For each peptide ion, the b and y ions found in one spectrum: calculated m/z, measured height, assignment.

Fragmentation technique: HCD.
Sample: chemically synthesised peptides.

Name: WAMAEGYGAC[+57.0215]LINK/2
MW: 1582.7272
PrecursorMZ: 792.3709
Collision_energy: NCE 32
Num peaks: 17
147.1128 172 y1
258.1237 999 b2
261.1557 290 y2
374.2398 186 y3
389.1642 278 b3
460.2013 122 b4
487.3239 117 y4
589.2439 38 b5
647.3545 191 y5
718.3916 50 y6
775.4131 373 y7
938.4764 189 y8
995.4979 714 y9
1124.5405 353 y10
1195.5776 384 y11
1326.6180 294 y12
1397.6552 118 y13

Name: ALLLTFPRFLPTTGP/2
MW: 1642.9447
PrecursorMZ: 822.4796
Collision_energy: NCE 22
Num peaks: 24
116.0706 237 y1
173.0921 252 y2
185.1284 121 b2
274.1397 178 y3
298.2125 560 b3
375.1874 55 y4
411.2966 247 b4
472.2402 798 y5
512.3442 521 b5
617.3350 59 y11^2
659.4127 364 b6
673.8770 177 y12^2
685.9134 50 b12^2
730.4190 78 y13^2
736.4372 121 b13^2
764.9479 344 b14^2
985.5466 999 y9
1132.6150 866 y10
1172.7190 682 b10
1233.6626 492 y11
1269.7719 82 b11
1346.7467 65 y12
1370.8195 120 b12
1471.8672 107 b13

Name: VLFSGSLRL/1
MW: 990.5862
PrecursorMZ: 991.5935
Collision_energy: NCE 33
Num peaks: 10
213.1598 612 b2
288.2030 195 y2
360.2282 265 b3
401.2871 148 y3
504.2816 81 b5
545.3406 145 y5
591.3137 208 b6
632.3726 213 y6
704.3978 123 b7
860.4988 999 b8

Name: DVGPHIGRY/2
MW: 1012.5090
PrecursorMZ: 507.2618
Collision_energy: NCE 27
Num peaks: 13
182.0812 597 y1
215.1026 101 b2
272.1241 54 b3
323.1770 215 y5^2
338.1823 256 y2
371.7034 375 y6^2
395.2037 249 y3
400.2141 999 y7^2
506.2358 94 b5
508.2878 206 y4
619.3198 68 b6
645.3467 158 y5
742.3995 140 y6

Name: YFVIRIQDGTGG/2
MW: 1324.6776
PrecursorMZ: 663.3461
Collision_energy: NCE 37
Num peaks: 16
133.0608 296 y2
234.1084 84 y3
311.1390 999 b2
406.1569 15 y5
410.2074 197 b3
534.2155 18 y6
679.3926 335 b5
792.4767 67 b6
803.4006 289 y8
916.4847 639 y9
920.5353 155 b7
1015.5531 975 y10
1035.5621 322 b8
1092.5836 184 b9
1162.6215 153 y11
1193.6313 32 b10

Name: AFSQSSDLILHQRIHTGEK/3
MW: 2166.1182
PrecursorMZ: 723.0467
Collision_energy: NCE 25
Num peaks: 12
147.1128 43 y1
219.1128 298 b2
306.1448 58 b3
333.1768 29 y3
553.2967 24 y9^2
609.8387 88 y10^2
780.4363 59 y13^2
823.9523 250 y14^2
867.4577 653 b15^2
867.4683 653 y15^2
931.4976 165 y16^2
975.0136 999 y17^2

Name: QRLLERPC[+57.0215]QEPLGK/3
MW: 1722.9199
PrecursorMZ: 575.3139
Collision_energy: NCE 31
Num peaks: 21
147.1128 999 y1
204.1343 602 y2
285.1670 43 b2
317.2183 44 y3
398.7430 88 b6^2
414.2711 210 y4
464.7315 50 y8^2
527.2847 71 b8^2
542.7820 28 y9^2
591.3140 194 b9^2
607.3033 30 y10^2
640.3777 52 b5
655.8353 925 b10^2
663.8453 24 y11^2
671.3723 22 y6
704.3617 180 b11^2
720.3874 82 y12^2
760.9037 541 b12^2
789.4145 472 b13^2
798.4379 263 y13^2
928.4557 32 y8